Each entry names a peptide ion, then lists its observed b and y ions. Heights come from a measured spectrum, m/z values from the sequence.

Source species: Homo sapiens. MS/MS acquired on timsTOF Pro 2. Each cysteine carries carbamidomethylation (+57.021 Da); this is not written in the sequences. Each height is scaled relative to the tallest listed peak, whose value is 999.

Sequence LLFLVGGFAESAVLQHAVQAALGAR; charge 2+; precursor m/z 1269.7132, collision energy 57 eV
374.244	753	b3
487.299	188	y5
856.500	999	y9
1234.702	478	y12
1491.839	579	y15
1691.919	753	y17

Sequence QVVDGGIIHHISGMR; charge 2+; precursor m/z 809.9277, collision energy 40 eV
327.203	121	b3
442.230	648	b4
450.213	922	y4
499.251	450	b5
556.273	626	b6
563.297	999	y5
669.357	241	b7
700.356	615	y6
837.415	571	y7
919.500	241	b9
950.499	110	y8
1056.558	549	b10
1063.583	241	y9
1120.604	230	y10
1169.643	110	b11
1177.626	527	y11
1292.653	296	y12
1391.721	252	y13
1444.737	670	b14

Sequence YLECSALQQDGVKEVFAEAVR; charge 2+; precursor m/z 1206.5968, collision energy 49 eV
345.224	807	y3
692.373	333	y6
920.484	256	y8
1204.668	999	y11
1208.525	141	b10

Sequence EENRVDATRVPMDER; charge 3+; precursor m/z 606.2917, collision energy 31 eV
304.162	999	y2
373.135	421	b3
536.263	911	b9++
537.772	824	y9++
550.229	88	y4
634.323	368	b11++
644.819	421	y11++
647.282	526	y5
743.332	491	b6
746.350	105	y6
757.357	377	b13++
821.878	350	b14++
1003.499	245	y8

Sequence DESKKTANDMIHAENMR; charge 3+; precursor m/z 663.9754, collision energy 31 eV
332.109	610	b3
379.174	398	y6++
420.202	364	y3
435.716	313	y7++
460.204	93	b4
495.230	415	b9++
501.236	279	y8++
549.245	212	y4
560.751	245	b10++
617.293	339	b11++
620.282	500	y5
651.290	999	y11++
685.822	610	b12++
701.814	119	y12++
721.341	533	b13++
757.341	364	y6
765.861	669	y13++
842.883	313	b15++
870.425	364	y7
874.427	195	b8
989.453	178	b9
1116.492	102	y9

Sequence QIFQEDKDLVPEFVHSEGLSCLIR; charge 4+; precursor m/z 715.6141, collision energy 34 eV
242.150	228	b2
401.287	105	y3
517.277	457	b4
586.298	999	y10++
608.814	419	b10++
635.832	514	y11++
646.320	333	b5
648.350	619	y5
709.366	552	y12++
761.434	95	y6
773.888	799	y13++
818.455	400	y7
822.414	676	y14++
871.948	647	y15++
889.441	361	b7
928.490	285	y16++
947.498	228	y8
986.004	495	y17++
1004.468	95	b8
1034.530	485	y9
1117.552	304	b9
1171.589	238	y10
1270.657	105	y11
1417.726	114	y12

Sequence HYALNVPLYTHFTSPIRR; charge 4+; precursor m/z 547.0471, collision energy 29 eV
301.130	388	b2
372.167	999	b3
485.251	629	b4
507.286	172	y8++
536.285	396	b9++
541.357	327	y4
557.809	456	y9++
599.294	560	b5
628.389	396	y5
639.341	732	y10++
695.883	620	y11++
698.362	301	b6
729.437	405	y6
744.410	439	y12++
876.505	396	y7
1013.564	215	y8
1172.610	233	b10

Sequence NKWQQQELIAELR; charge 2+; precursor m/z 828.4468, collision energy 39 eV
243.145	120	b2
288.203	144	y2
429.224	505	b3
488.283	698	y4
601.367	999	y5
685.342	541	b5
714.451	421	y6
813.400	578	b6
843.493	566	y7
942.443	132	b7
971.552	156	y8
1099.611	445	y9
1168.611	505	b9
1227.669	987	y10
1239.648	265	b10
1413.749	578	y11